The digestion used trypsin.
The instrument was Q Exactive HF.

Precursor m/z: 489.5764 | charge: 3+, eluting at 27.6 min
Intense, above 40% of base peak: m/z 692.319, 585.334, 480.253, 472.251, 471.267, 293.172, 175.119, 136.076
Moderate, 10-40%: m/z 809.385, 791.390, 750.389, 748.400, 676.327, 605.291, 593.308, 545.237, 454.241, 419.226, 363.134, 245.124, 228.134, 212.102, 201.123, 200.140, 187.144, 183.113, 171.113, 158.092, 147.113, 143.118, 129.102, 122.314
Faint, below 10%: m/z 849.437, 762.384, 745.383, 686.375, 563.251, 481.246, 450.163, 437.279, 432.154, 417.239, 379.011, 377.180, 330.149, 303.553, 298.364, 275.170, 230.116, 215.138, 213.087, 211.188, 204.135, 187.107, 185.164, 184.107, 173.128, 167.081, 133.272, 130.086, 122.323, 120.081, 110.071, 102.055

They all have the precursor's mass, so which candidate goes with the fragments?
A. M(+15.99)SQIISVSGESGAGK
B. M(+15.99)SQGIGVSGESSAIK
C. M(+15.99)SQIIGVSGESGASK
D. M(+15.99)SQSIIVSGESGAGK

It is D, M(+15.99)SQSIIVSGESGAGK. Ion matches (b and y): 9 for A, 2 for B, 3 for C and 11 for D.

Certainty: high, 99%
Peak identities:
102.055 → E immonium
129.102 → y1-H2O
130.086 → y1-NH3
147.113 → y1
187.107 → y2-NH3
204.135 → y2
275.170 → y3
363.134 → b3
419.226 → y5
432.154 → b4-H2O
450.163 → b4
545.237 → b5-H2O
563.251 → b5
605.291 → y7
676.327 → b6
692.319 → y8
791.390 → y9